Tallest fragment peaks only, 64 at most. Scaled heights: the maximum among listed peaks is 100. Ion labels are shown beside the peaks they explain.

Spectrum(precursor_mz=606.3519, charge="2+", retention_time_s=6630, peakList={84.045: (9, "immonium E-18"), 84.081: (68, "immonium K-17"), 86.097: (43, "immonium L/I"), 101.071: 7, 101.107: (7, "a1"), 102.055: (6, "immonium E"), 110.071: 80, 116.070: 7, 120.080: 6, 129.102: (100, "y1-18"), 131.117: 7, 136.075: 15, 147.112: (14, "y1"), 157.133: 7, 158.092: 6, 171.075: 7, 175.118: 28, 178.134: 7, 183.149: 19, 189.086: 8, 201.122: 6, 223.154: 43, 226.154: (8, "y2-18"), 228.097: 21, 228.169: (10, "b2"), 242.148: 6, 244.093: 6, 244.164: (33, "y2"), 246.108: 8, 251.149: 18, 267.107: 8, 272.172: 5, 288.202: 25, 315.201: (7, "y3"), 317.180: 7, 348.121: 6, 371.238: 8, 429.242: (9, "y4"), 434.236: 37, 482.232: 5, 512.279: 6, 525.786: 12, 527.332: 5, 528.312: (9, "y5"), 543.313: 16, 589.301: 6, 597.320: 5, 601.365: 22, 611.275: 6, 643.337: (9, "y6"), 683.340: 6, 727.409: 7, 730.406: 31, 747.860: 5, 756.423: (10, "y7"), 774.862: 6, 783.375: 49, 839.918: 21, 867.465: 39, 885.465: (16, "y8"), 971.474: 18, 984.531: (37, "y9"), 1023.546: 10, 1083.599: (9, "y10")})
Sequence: KVVEIDVNAPK (99%)
PTMs: none; Formula: C54H94N14O17; Calculated mass: 1210.6921 Da; Share of listed intensity explained: 37%; Observed mass: 1210.689 Da

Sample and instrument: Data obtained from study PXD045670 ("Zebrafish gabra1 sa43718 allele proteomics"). Organism of origin: Danio rerio. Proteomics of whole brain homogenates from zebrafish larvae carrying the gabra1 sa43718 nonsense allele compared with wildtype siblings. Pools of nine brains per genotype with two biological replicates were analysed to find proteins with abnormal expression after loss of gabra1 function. Sample details: material: whole brain homogenate. Peptides were generated by digestion with trypsin. Acquisition instrument: Q Exactive.